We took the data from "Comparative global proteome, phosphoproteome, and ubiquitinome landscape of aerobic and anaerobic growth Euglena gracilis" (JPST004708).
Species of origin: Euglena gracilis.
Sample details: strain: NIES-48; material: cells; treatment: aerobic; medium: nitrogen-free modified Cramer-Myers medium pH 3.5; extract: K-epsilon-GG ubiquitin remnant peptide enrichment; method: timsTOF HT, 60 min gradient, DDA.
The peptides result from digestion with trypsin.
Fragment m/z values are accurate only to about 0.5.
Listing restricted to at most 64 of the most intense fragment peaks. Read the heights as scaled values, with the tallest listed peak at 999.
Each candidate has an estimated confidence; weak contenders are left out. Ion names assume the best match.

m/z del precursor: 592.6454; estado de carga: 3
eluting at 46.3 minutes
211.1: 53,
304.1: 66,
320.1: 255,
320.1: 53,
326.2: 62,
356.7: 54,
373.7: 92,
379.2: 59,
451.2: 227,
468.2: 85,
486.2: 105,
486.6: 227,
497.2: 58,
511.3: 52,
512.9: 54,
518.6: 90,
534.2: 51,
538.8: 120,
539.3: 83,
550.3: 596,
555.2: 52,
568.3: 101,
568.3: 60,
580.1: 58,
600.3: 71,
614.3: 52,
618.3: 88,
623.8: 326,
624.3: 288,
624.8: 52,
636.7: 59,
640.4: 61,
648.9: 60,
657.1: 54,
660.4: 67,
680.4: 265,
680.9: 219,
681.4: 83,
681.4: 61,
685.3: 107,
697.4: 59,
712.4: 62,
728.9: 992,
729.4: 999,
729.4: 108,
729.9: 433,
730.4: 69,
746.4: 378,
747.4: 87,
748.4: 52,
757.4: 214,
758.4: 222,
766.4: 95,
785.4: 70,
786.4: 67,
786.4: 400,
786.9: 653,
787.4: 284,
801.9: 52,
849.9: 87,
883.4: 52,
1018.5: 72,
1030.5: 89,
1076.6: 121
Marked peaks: 304.1 -> y2 +ER | 451.2 -> y3 +F | 550.3 -> y4 +V | 746.4 -> y6 +PV | 373.7 -> y6++ | 1076.6 -> y9 +SKD | 538.8 -> y9++ | 623.8 -> y11++ +GL | 680.4 -> y12++ +L | 728.9 -> y13++ +P | 786.9 -> y14++ +D | 320.1 -> b3 +GFD | 1030.5 -> b10 | 555.2 -> b11-H2O++ | 486.2 -> y8-H2O++ or y13+++ | 747.4 -> y6 isotope
Putative peptide: GFDPLGLSKDPVVFER (confidence 99%)
Modified residues: none | Elemental formula: C82H126N20O24 | Mass error: -6.2 ppm | Share of listed intensity explained: 43% | Cleavages seen: 9 of 15 | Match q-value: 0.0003 | Observed mass: 1774.914 Da